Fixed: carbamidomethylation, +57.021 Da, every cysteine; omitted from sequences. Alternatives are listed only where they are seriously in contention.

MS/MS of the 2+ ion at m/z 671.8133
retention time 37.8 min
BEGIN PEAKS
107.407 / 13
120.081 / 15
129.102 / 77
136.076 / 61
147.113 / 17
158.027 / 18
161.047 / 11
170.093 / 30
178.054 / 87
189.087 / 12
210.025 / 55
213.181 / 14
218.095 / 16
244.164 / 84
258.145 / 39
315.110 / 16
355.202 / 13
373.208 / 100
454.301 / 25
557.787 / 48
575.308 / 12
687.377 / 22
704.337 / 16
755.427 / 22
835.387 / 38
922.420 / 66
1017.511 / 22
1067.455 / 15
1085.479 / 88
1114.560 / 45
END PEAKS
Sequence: SGIYSMETTPEK 0.99
Modified residues: none; Elemental formula: C57H91N13O22S; Theoretical neutral mass: 1341.6122 Da; Mass error: -0.1 ppm; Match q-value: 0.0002; Observed mass: 1341.612 Da
Annotation: {"129.10": "y(1)-H2O", "136.08": "Imm-Y", "147.11": "y(1)", "258.15": "b(3)", "373.21": "y(3)", "575.31": "y(5)", "835.39": "y(7)", "922.42": "y(8)", "1085.48": "y(9)"}

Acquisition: Protease used: trypsin. MS instrument: Q Exactive | fragmentation: HCD.